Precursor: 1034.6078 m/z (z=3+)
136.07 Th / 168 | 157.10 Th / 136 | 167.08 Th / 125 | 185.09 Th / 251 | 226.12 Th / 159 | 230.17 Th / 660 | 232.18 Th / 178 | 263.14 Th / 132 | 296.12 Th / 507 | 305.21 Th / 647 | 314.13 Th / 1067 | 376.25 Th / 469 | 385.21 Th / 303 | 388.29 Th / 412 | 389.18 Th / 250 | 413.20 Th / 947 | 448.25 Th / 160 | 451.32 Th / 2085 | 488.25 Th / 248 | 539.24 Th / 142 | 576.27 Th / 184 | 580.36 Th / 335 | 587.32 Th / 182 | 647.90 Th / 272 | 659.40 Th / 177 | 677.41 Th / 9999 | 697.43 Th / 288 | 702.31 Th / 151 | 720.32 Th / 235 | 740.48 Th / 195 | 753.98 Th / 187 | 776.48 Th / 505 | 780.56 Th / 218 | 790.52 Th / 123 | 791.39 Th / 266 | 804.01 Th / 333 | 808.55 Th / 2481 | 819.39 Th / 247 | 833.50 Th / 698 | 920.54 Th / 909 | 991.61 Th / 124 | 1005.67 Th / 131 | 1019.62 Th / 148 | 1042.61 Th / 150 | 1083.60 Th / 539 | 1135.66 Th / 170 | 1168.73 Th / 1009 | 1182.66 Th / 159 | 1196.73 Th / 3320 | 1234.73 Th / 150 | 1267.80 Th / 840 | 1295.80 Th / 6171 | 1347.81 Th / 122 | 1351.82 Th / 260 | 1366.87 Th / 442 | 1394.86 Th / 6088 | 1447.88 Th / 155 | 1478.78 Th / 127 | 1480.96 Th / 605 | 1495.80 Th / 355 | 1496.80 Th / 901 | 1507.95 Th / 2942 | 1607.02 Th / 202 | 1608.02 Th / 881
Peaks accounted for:
677.41 y3+
1295.80 b6+
1394.86 b7+
1196.73 b5+
1507.95 b8+
808.55 b2+
451.32 y1+
314.13 int. PSE
1168.73 a5+
413.20 int. VPSE
920.54 y6+
1267.80 a6+
833.50 y5+
305.21 whole tag
1083.60 y7+
296.12 int. PSE-H2O
776.48 y4+
376.25 b1+
1366.87 a7+
1495.80 y11+
580.36 y2+
804.01 b9++
185.09 int. PS
389.18 int. PQY
488.25 int. PQYV
780.56 a2+
1607.02 b9+
576.27 int. PSEVY
587.32 int. PQYVV
659.40 y3-H2O+
136.07 immonium Y
1182.66 y8+
226.12 int. PQ
157.10 int. GV
263.14 int. YV
1478.78 y11-NH3+
167.08 int. PS-H2O
Peptide call: [+304.2071]-AK[+304.2071]PQYVVLVPSEVYSGVPEK[+304.2071]
Confidence in the match: secure
Formula: C126[13C]21H236N26[15N]6O39
Calculated mass: 3100.7994 Da
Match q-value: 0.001
Cleavage: one end was not made by the enzyme
Stretches of unproven order: P3-Y5, P10-E12

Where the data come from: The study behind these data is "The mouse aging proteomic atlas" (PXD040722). organism=Mus musculus. Sample conditions: strain: C57BL/6J; genotype: wild type; mixed in run: ages 6, 15, 24 and 30 months. The peptides come from proteins digested with trypsin. Which instrument? Orbitrap Fusion Lumos.